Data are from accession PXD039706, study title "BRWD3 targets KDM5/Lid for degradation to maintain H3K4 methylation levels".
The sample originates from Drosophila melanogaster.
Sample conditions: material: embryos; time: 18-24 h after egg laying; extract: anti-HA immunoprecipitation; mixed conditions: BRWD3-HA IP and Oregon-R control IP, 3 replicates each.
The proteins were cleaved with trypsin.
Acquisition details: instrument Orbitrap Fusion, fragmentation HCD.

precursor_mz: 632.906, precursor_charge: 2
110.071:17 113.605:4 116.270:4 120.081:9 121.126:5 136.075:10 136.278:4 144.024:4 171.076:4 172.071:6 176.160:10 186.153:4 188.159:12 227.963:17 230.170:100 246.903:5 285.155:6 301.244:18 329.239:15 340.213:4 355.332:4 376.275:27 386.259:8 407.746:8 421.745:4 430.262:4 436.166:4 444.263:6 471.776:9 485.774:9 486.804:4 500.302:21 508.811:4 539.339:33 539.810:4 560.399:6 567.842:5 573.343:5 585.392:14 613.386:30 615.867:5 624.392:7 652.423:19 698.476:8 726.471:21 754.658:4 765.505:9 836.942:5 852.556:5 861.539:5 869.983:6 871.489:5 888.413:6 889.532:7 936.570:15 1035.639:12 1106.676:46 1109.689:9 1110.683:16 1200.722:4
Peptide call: (tmt)-VGNLIYK(tmt)
Assignment confidence: 99%
Modified residues: a TMT 6/10/11-plex tag on the N-terminus and a TMT 6/10/11-plex tag on K7
Molecular formula: C54[13C]8H103N11[15N]2O14
Protein's organism: Drosophila melanogaster
Residues the ladder does not order: none
Assignments:
| m/z | ion |
|---|---|
| 376.275 | y1 |
| 539.339 | y2 |
| 652.423 | y3 |
| 765.505 | y4 |
| 936.570 | y6 |
| 329.239 | b1 |
| 386.259 | b2 |
| 500.302 | b3 |
| 613.386 | b4 |
| 726.471 | b5 |
| 889.532 | b6 |
| 301.244 | a1 |
| 585.392 | a4 |
| 698.476 | a5 |
| 861.539 | a6 |
| 624.392 | parent-NH3++ |
| 285.155 | internal GNL |
| 136.075 | imm(Y) |
| 230.170 | cleaved tag |